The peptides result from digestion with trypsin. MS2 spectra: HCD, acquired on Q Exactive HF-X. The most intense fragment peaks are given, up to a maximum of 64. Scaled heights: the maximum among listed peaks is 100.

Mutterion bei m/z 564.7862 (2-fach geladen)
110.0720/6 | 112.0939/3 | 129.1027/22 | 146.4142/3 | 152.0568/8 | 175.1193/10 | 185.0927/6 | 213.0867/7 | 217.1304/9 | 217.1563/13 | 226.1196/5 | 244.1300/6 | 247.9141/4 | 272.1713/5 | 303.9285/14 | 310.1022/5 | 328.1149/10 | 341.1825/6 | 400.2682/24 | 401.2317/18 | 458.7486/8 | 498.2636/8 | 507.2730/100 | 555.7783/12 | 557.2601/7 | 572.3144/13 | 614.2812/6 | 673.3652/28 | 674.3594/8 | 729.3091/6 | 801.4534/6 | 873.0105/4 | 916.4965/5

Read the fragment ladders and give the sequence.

The precursor ion at m/z 564.7862 carries charge 2+, so its neutral mass is 1127.558 Da.

y ions: C-terminus first, starting mass water plus a proton (19.018):
y1 175.1193: +156.1015 = R
y2 272.1713: +97.0520 = P
y3 400.2682: +128.0969 = K
y5 572.3144: +172.0462 = possibly D + G (order not shown)
y6 673.3652: +101.0508 = T
y7 801.4534: +128.0882 = K
y8 916.4965: +115.0431 = D
Last y -> MH+ (whole peptide): 212.07 = possibly D + P (order not shown)

b-ion ladder, read starting at the N-terminus, from a single proton (1.007):
b2 213.0867: +212.0794 = possibly D + P (order not shown)
b3 328.1149: +115.0282 = D
b5 557.2601: +229.1452 = possibly K + T (order not shown)
b6 614.2812: +57.0211 = G
b7 729.3091: +115.0279 = D
The last b ion falls 381.25 short of MH+ minus water, which corresponds to residues left unassigned

Reading, N- to C-terminus: [212.0794]DKTGDKPR (unresolved stretches are given as masses).

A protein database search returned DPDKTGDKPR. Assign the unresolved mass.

Gap 212.0794 -> DP (212.080)
Total: 1127.557 Da calculated, 1127.558 Da from the precursor.

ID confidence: near certain, 99%
Peak identities: y1 at 175.1193, a2 at 185.0927, b2 at 213.0867, DK internal at 244.1300, y2 at 272.1713, b3-H2O at 310.1022, b3 at 328.1149, PDK internal at 341.1825, y3 at 400.2682, y7^2 at 401.2317, y8^2 at 458.7486, y4-NH3 at 498.2636, y9^2 at 507.2730, precursor-H2O^2 at 555.7783, b5 at 557.2601, y5 at 572.3144, b6 at 614.2812, y6 at 673.3652, b7 at 729.3091, y7 at 801.4534, y8 at 916.4965